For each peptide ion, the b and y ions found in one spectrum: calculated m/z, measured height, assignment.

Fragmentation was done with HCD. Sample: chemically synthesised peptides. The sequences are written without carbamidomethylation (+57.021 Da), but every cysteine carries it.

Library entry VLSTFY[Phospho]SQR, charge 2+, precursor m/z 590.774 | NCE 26
Peak: 175.12 / 40 [y1]
Peak: 213.16 / 380 [b2]
Peak: 300.19 / 80 [b3]
Peak: 390.21 / 50 [y3]
Peak: 390.66 / 80 [y5²⁺]
Peak: 441.18 / 50 [y6²⁺]
Peak: 484.70 / 160 [y7²⁺]
Peak: 541.24 / 90 [y8²⁺]
Peak: 633.24 / 210 [y4]
Peak: 780.31 / 290 [y5]
Peak: 881.36 / 230 [y6]
Peak: 968.39 / 999 [y7]
Peak: 1081.47 / 50 [y8]

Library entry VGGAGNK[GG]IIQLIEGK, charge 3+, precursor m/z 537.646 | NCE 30
Peak: 147.11 / 150 [y1]
Peak: 157.10 / 320 [b2]
Peak: 204.13 / 360 [y2]
Peak: 214.12 / 150 [b3]
Peak: 285.16 / 80 [b4]
Peak: 333.18 / 500 [y3]
Peak: 349.68 / 70 [b7²⁺]
Peak: 400.75 / 50 [y7²⁺]
Peak: 406.22 / 70 [b8²⁺]
Peak: 446.26 / 460 [y4]
Peak: 526.80 / 80 [b10²⁺]
Peak: 559.34 / 569 [y5]
Peak: 578.36 / 80 [y9²⁺]
Peak: 663.89 / 240 [y11²⁺]
Peak: 687.40 / 749 [y6]
Peak: 698.36 / 390 [b7]
Peak: 699.41 / 250 [y12²⁺]
Peak: 727.92 / 330 [y13²⁺]
Peak: 756.43 / 999 [y14²⁺]
Peak: 800.49 / 849 [y7]
Peak: 811.44 / 450 [b8]
Peak: 913.57 / 380 [y8]

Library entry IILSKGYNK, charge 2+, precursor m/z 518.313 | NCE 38
Peak: 147.11 / 110 [y1]
Peak: 227.18 / 539 [b2]
Peak: 261.16 / 260 [y2]
Peak: 305.17 / 20 [y5²⁺]
Peak: 340.26 / 20 [b3]
Peak: 348.69 / 50 [y6²⁺]
Peak: 405.23 / 110 [y7²⁺]
Peak: 424.22 / 160 [y3]
Peak: 461.77 / 90 [y8²⁺]
Peak: 481.24 / 659 [y4]
Peak: 609.34 / 320 [y5]
Peak: 612.41 / 10 [b6]
Peak: 696.37 / 729 [y6]
Peak: 809.45 / 999 [y7]
Peak: 922.54 / 170 [y8]

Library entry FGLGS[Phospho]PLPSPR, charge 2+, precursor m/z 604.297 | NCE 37
Peak: 175.12 / 70 [y1]
Peak: 205.10 / 230 [b2]
Peak: 272.17 / 120 [y2]
Peak: 318.18 / 30 [b3]
Peak: 333.70 / 20 [y6²⁺]
Peak: 359.20 / 80 [y3]
Peak: 456.26 / 999 [y4]
Peak: 569.34 / 140 [y5]
Peak: 666.39 / 789 [y6]
Peak: 833.39 / 20 [y7]
Peak: 890.41 / 60 [y8]
Peak: 1060.52 / 20 [y10]

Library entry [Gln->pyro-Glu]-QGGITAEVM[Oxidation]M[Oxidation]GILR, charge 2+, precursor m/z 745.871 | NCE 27
Peak: 175.12 / 330 [y1]
Peak: 288.20 / 440 [y2]
Peak: 339.17 / 300 [b4]
Peak: 440.21 / 999 [b5]
Peak: 458.31 / 120 [y4]
Peak: 511.25 / 270 [b6]
Peak: 526.27 / 70 [y9²⁺]
Peak: 576.79 / 490 [y10²⁺]
Peak: 605.34 / 200 [y5]
Peak: 640.29 / 280 [b7]
Peak: 739.36 / 110 [b8]
Peak: 752.38 / 719 [y6]
Peak: 851.45 / 779 [y7]
Peak: 980.49 / 949 [y8]
Peak: 1051.53 / 869 [y9]
Peak: 1152.58 / 410 [y10]

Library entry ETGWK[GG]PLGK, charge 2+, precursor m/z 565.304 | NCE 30
Peak: 147.11 / 160 [y1]
Peak: 204.13 / 290 [y2]
Peak: 231.10 / 40 [b2]
Peak: 288.12 / 30 [b3]
Peak: 317.22 / 70 [y3]
Peak: 414.27 / 999 [y4]
Peak: 421.75 / 110 [y6²⁺]
Peak: 450.26 / 90 [y7²⁺]
Peak: 500.78 / 90 [y8²⁺]
Peak: 656.41 / 509 [y5]
Peak: 716.34 / 60 [b5]
Peak: 842.49 / 80 [y6]
Peak: 899.51 / 280 [y7]
Peak: 983.49 / 30 [b8]

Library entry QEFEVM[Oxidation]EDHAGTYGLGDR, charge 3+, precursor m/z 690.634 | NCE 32
Peak: 175.12 / 470 [y1]
Peak: 258.11 / 300 [b2]
Peak: 259.14 / 10 [y5²⁺]
Peak: 290.15 / 20 [y2]
Peak: 347.17 / 230 [y3]
Peak: 405.18 / 80 [b3]
Peak: 460.25 / 80 [y4]
Peak: 517.27 / 440 [y5]
Peak: 523.75 / 340 [y10²⁺]
Peak: 581.27 / 210 [y11²⁺]
Peak: 645.79 / 170 [y12²⁺]
Peak: 680.34 / 310 [y6]
Peak: 719.31 / 649 [y13²⁺]
Peak: 768.84 / 609 [y14²⁺]
Peak: 781.38 / 190 [y7]
Peak: 833.36 / 220 [y15²⁺]
Peak: 838.41 / 999 [y8]
Peak: 906.90 / 350 [y16²⁺]
Peak: 909.44 / 709 [y9]
Peak: 971.42 / 50 [y17²⁺]
Peak: 1046.50 / 210 [y10]
Peak: 1161.53 / 100 [y11]
Peak: 1290.57 / 50 [y12]

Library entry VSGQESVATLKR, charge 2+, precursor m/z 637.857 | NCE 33
Peak: 175.12 / 250 [y1]
Peak: 187.11 / 310 [b2]
Peak: 244.13 / 20 [b3]
Peak: 303.21 / 120 [y2]
Peak: 372.19 / 120 [b4]
Peak: 387.75 / 30 [y7²⁺]
Peak: 416.30 / 110 [y3]
Peak: 452.27 / 70 [y8²⁺]
Peak: 501.23 / 80 [b5]
Peak: 516.30 / 80 [y9²⁺]
Peak: 517.35 / 250 [y4]
Peak: 544.81 / 420 [y10²⁺]
Peak: 588.32 / 430 [y11²⁺]
Peak: 588.38 / 460 [y5]
Peak: 687.33 / 20 [b7]
Peak: 687.45 / 410 [y6]
Peak: 774.48 / 999 [y7]
Peak: 903.53 / 929 [y8]
Peak: 1031.58 / 80 [y9]
Peak: 1088.61 / 370 [y10]
Peak: 1175.64 / 240 [y11]

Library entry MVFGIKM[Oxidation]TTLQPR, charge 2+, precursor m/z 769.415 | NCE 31
Peak: 175.12 / 120 [y1]
Peak: 231.12 / 420 [b2]
Peak: 272.17 / 370 [y2]
Peak: 378.18 / 80 [b3]
Peak: 400.23 / 170 [y3]
Peak: 435.21 / 500 [b4]
Peak: 495.77 / 270 [y8²⁺]
Peak: 513.31 / 80 [y4]
Peak: 548.29 / 160 [b5]
Peak: 552.32 / 80 [y9²⁺]
Peak: 580.83 / 210 [y10²⁺]
Peak: 614.36 / 230 [y5]
Peak: 654.36 / 999 [y11²⁺]
Peak: 676.39 / 50 [b6]
Peak: 703.89 / 180 [y12²⁺]
Peak: 715.41 / 400 [y6]
Peak: 823.42 / 50 [b7]
Peak: 862.45 / 460 [y7]
Peak: 924.47 / 30 [b8]
Peak: 990.54 / 549 [y8]
Peak: 1103.62 / 80 [y9]
Peak: 1138.60 / 30 [b10]
Peak: 1160.65 / 190 [y10]
Peak: 1266.66 / 50 [b11]
Peak: 1307.71 / 200 [y11]
Peak: 1406.78 / 20 [y12]

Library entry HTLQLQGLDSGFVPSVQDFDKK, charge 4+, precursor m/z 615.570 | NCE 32
Peak: 147.11 / 50 [y1]
Peak: 239.11 / 140 [b2]
Peak: 240.63 / 130 [b4²⁺]
Peak: 275.21 / 110 [y2]
Peak: 297.17 / 90 [b5²⁺]
Peak: 352.20 / 90 [b3]
Peak: 361.20 / 50 [b6²⁺]
Peak: 389.71 / 170 [b7²⁺]
Peak: 480.26 / 679 [b4]
Peak: 532.27 / 450 [y9²⁺]
Peak: 537.30 / 60 [y4]
Peak: 581.81 / 110 [y10²⁺]
Peak: 593.34 / 310 [b5]
Peak: 649.33 / 10 [b12²⁺]
Peak: 652.33 / 50 [y5]
Peak: 655.34 / 20 [y11²⁺]
Peak: 683.85 / 50 [y12²⁺]
Peak: 721.40 / 110 [b6]
Peak: 727.37 / 90 [y13²⁺]
Peak: 778.42 / 320 [b7]
Peak: 780.39 / 90 [y6]
Peak: 784.88 / 120 [y14²⁺]
Peak: 841.43 / 20 [y15²⁺]
Peak: 869.94 / 80 [y16²⁺]
Peak: 879.46 / 40 [y7]
Peak: 891.50 / 20 [b8]
Peak: 966.49 / 70 [y8]
Peak: 1006.53 / 10 [b9]
Peak: 1063.54 / 999 [y9]
Peak: 1150.59 / 10 [b11]
Peak: 1162.61 / 90 [y10]
Peak: 1309.68 / 10 [y11]
Peak: 1366.70 / 20 [y12]

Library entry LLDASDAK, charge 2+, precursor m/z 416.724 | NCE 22
Peak: 218.15 / 90 [y2]
Peak: 227.18 / 320 [b2]
Peak: 342.20 / 50 [b3]
Peak: 360.18 / 30 [y7²⁺]
Peak: 420.21 / 30 [y4]
Peak: 491.25 / 90 [y5]
Peak: 606.27 / 999 [y6]
Peak: 719.36 / 180 [y7]

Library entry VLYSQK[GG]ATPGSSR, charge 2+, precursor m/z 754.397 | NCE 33
Peak: 175.12 / 80 [y1]
Peak: 213.16 / 370 [b2]
Peak: 262.15 / 50 [y2]
Peak: 376.22 / 80 [b3]
Peak: 406.20 / 50 [y4]
Peak: 459.24 / 70 [y8²⁺]
Peak: 463.26 / 60 [b4]
Peak: 503.26 / 999 [y5]
Peak: 566.79 / 130 [y10²⁺]
Peak: 591.31 / 90 [b5]
Peak: 604.30 / 440 [y6]
Peak: 648.32 / 170 [y11²⁺]
Peak: 675.34 / 729 [y7]
Peak: 704.86 / 60 [y12²⁺]
Peak: 833.45 / 40 [b6]
Peak: 904.49 / 40 [b7]
Peak: 917.48 / 480 [y8]
Peak: 1005.54 / 60 [b8]
Peak: 1045.54 / 180 [y9]
Peak: 1132.57 / 509 [y10]
Peak: 1295.63 / 280 [y11]

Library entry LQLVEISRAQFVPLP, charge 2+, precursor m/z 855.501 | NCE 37
Peak: 116.07 / 400 [y1]
Peak: 229.15 / 130 [y2]
Peak: 242.15 / 999 [b2]
Peak: 326.21 / 250 [y3]
Peak: 355.23 / 350 [b3]
Peak: 425.28 / 30 [y4]
Peak: 454.30 / 60 [b4]
Peak: 505.80 / 20 [b9²⁺]
Peak: 569.83 / 80 [b10²⁺]
Peak: 583.34 / 60 [b5]
Peak: 643.37 / 30 [b11²⁺]
Peak: 696.43 / 30 [b6]
Peak: 927.54 / 20 [y8]
Peak: 939.56 / 80 [b8]
Peak: 1010.60 / 50 [b9]
Peak: 1014.57 / 80 [y9]
Peak: 1127.66 / 80 [y10]
Peak: 1138.66 / 170 [b10]
Peak: 1256.70 / 110 [y11]
Peak: 1285.73 / 320 [b11]
Peak: 1355.77 / 90 [y12]
Peak: 1384.79 / 290 [b12]
Peak: 1468.85 / 90 [y13]
Peak: 1594.93 / 10 [b14]